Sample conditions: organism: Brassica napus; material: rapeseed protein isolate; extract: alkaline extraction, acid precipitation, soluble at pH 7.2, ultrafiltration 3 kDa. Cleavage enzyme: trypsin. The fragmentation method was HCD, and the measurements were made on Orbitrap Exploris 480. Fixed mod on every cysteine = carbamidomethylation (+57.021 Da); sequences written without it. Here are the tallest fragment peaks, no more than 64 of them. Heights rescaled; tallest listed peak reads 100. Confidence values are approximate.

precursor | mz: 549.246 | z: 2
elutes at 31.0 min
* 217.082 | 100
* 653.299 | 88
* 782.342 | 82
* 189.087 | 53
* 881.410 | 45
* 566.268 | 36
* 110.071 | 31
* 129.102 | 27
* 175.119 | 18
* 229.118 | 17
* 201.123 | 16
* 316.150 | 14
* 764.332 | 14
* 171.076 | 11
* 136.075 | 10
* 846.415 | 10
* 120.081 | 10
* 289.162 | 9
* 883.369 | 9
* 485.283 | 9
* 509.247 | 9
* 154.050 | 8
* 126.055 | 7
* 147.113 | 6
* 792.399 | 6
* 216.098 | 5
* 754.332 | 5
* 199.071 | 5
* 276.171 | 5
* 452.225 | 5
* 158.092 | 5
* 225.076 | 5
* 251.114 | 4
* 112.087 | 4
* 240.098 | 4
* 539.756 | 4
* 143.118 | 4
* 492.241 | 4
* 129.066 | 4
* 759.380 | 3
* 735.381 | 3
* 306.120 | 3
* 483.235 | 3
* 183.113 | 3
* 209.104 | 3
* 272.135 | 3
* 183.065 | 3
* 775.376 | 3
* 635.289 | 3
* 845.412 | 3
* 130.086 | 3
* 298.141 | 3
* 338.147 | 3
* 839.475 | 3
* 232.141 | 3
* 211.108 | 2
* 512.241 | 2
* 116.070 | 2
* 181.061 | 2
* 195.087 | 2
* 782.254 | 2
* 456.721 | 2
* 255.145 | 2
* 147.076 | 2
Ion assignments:
112.087,immonium R-NH3
136.075,immonium Y
158.092,y1-NH3
175.119,y1
189.087,a2
199.071,b2-H2O
201.123,int. EV-CO
211.108,int. EV-H2O
217.082,b2
229.118,int. EV
232.141,y2
272.135,y3-NH3
289.162,y3
298.141,b3-H2O
316.150,b3
452.225,y4
509.247,y5
566.268,y6
635.289,y7-H2O
653.299,y7
764.332,y8-H2O
782.342,y8
881.410,y9
Proposed peptide: SEVESGGYGGR (99%)
Modifications: none
Elemental formula: C44H68N14O19
Bonds covered: 9 of 10
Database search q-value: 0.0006
Residues whose order the peaks leave open: S1-E2